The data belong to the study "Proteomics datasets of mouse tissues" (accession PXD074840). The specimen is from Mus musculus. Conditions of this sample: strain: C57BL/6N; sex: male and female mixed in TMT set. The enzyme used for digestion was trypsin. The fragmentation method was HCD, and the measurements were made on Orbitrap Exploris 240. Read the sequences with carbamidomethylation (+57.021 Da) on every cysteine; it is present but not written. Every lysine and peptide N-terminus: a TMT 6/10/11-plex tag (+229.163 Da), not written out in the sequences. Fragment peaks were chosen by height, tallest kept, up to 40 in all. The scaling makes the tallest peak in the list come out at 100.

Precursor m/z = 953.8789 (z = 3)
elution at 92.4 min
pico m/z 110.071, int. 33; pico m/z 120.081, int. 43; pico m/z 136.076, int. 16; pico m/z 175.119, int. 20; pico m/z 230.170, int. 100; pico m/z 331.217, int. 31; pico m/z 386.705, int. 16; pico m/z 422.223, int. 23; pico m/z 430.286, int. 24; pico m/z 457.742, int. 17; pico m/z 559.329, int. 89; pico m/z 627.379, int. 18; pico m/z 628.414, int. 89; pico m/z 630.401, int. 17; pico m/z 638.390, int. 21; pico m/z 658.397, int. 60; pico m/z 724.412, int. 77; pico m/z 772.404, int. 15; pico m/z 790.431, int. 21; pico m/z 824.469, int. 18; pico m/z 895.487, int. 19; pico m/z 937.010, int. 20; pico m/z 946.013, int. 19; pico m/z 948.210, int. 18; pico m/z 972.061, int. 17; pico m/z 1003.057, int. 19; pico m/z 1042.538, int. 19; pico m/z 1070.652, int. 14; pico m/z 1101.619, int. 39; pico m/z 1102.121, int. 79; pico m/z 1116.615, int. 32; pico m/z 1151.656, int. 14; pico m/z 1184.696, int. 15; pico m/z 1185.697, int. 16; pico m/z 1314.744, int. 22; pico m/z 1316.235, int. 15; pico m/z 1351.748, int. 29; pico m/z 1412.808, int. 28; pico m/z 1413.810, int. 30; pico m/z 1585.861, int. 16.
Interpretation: TVEVPYKGDVENTILDILGGLR
Match confidence: 99%
Modifications: only the fixed ones
Calculated mass: 2858.6159 Da
Precursor mass error: -0.4 ppm
Intensity explained: 73%
Backbone bonds with an ion: 11 of 21
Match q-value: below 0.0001
Protein match: GMP reductase 1 (Gmpr, Q9DCZ1)
Position in protein: 292-313
Organism: Mus musculus
Measured neutral mass: 2858.615 Da
Order taken from the database: P5-K7, G8-D9, V10-E11, I14-D16, I17-L21
Peak labels: 136.076 = imm(Y); 175.119 = y1; 230.170 = intact tag; 331.217 = b1; 430.286 = b2; 559.329 = b3; 628.414 = y6; 630.401 = a4; 638.390 = b7 2+; 658.397 = b4; 724.412 = b9 2+; 790.431 = internal PYKGD; 895.487 = b12 2+; 937.010 = b13-H2O 2+; 946.013 = b13 2+; 948.210 = p-NH3 3+; 1070.652 = y10; 1101.619 = y18 2+; 1102.121 = y18 2+ iso1; 1116.615 = b16 2+; 1184.696 = y11; 1185.697 = y11 iso1; 1412.808 = y13; 1413.810 = y13 iso1